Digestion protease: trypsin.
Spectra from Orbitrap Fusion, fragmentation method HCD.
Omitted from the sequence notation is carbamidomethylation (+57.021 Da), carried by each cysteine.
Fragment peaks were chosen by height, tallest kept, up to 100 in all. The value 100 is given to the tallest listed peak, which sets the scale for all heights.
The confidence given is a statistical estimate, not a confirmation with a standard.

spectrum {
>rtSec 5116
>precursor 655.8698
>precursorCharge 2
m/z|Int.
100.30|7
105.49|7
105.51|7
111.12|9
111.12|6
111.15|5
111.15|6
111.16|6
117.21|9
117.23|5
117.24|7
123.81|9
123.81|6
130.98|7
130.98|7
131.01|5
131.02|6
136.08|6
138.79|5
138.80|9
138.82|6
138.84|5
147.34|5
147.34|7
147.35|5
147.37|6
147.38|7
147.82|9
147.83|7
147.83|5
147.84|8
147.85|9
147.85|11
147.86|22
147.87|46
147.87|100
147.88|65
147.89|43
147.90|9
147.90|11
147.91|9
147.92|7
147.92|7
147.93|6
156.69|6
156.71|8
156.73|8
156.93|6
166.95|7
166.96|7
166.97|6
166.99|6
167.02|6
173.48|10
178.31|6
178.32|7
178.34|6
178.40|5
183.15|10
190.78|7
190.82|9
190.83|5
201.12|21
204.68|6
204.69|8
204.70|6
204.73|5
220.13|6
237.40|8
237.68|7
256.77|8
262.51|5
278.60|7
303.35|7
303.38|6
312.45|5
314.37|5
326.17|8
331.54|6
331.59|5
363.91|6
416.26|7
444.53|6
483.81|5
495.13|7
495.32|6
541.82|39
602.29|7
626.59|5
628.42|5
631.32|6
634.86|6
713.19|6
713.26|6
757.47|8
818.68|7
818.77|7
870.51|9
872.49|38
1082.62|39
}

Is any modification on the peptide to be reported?
No, none to report.

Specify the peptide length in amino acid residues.
Peptide length = 12 residues.

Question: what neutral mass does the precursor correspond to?
1309.725 Da, which is the difference m/z − 1.00728 multiplied by 2.

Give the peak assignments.
416.26 is y4, 628.42 is y6, 757.47 is y7, 872.49 is y8, 1082.62 is y10, 541.82 is y10^2, 326.17 is b3, 201.12 is a2

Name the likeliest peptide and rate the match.
#1 EVPLDELVALGR [98%]

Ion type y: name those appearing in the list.
y4, y6, y7, y8 and y10.

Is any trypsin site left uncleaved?
Count: 0.

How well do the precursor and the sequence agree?
With a calculated m/z of 655.8694, the error comes to +0.7 ppm.

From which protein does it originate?
L-seryl-tRNA(Sec) selenium transferase (selA, P61735), residues 241 to 252.